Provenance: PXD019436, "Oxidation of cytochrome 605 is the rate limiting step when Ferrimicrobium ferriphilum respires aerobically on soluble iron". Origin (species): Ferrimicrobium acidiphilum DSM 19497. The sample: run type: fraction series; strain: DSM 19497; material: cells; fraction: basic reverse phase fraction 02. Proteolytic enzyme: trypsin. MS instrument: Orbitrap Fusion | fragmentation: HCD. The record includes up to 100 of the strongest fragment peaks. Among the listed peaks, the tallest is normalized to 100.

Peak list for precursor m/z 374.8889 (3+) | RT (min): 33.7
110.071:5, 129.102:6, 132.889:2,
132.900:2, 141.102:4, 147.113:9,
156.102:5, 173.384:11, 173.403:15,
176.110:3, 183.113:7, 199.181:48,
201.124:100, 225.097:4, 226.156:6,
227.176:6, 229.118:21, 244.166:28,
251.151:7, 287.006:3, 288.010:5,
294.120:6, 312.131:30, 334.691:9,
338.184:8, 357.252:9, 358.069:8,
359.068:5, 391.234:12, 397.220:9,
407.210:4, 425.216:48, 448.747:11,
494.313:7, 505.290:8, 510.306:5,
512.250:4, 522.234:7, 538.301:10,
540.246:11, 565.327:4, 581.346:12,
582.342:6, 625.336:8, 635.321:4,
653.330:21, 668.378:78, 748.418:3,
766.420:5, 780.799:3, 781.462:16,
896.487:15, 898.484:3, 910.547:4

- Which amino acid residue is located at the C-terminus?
  K, lysine.

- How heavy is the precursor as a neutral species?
  Take the m/z, subtract 1.00728, multiply what remains by 3, and you get 1121.645 Da.

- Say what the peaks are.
  110.071 [H immonium], 129.102 [y(1)-H2O], 147.113 [y(1)], 199.181 [a(2)], 226.156 [y(2)-H2O], 227.176 [b(2)], 244.166 [y(2)], 294.120 [int. SSH-H2O], 312.131 [int. SSH], 334.691 [y(6)++], 338.184 [int. SHL], 357.252 [y(3)], 391.234 [y(7)++], 425.216 [int. ISSH], 448.747 [y(8)++], 494.313 [y(4)], 505.290 [y(9)++], 581.346 [y(5)], 668.378 [y(6)], 766.420 [b(7)], 781.462 [y(7)], 896.487 [y(8)]

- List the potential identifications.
  LLDISSHLPK, 0.99

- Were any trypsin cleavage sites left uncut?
  Missed cleavages: none.